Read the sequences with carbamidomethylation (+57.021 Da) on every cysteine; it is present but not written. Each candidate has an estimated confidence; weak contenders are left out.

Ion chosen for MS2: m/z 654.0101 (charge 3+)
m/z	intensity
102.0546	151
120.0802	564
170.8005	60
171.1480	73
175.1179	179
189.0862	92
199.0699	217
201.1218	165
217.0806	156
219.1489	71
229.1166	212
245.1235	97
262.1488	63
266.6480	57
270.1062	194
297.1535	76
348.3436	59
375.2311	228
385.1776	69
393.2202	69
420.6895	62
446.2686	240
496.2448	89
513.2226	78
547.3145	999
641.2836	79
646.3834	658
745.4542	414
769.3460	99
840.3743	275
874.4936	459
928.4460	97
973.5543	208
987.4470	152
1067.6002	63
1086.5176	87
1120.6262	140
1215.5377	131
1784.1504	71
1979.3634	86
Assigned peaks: 175.1179 is y1 +R, 262.1488 is y2 +S, 375.2311 is y3 +I, 446.2686 is y4 +A, 547.3145 is y5 +T, 646.3834 is y6 +V, 745.4542 is y7 +V, 874.4936 is y8 +E, 973.5543 is y9 +V, 1120.6262 is y10 +F, 217.0806 is b2 +DT, 513.2226 is b6, 641.2836 is b7 +Q, 769.3460 is b8 +Q, 840.3743 is b9 +A, 987.4470 is b10 +F, 1086.5176 is b11 +V, 245.1235 is y2-NH3, 199.0699 is b2-H2O, 270.1062 is b3-H2O, 189.0862 is a2, 201.1218 is internal VT, 229.1166 is internal VE, 297.1535 is internal PAQ, 496.2448 is internal PAQQA, 102.0546 is Imm-E, 120.0802 is Imm-F
Match: DTAGPAQQAFVEVVTAISR (99%)
Chemical formula: C85H138N24O29
Calculated mass: 1959.0062 Da
Precursor mass error: +1.2 ppm
Share of listed intensity explained: 87%
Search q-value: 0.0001
Stretches of unproven order: D1-T2, A3-A6

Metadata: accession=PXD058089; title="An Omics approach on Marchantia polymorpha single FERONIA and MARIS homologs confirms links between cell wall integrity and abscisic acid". Taxonomy: Marchantia polymorpha. Sample details: run type: fraction series; material: thallus with rhizoids; pooled conditions: Tak-1, Tak-2, Mpfer-1, Mpmri-1; extract: strong cation exchange fractionation; fraction: SCX fraction 7. Protease for the digest: trypsin. Instrument and fragmentation method: Q Exactive Plus, HCD.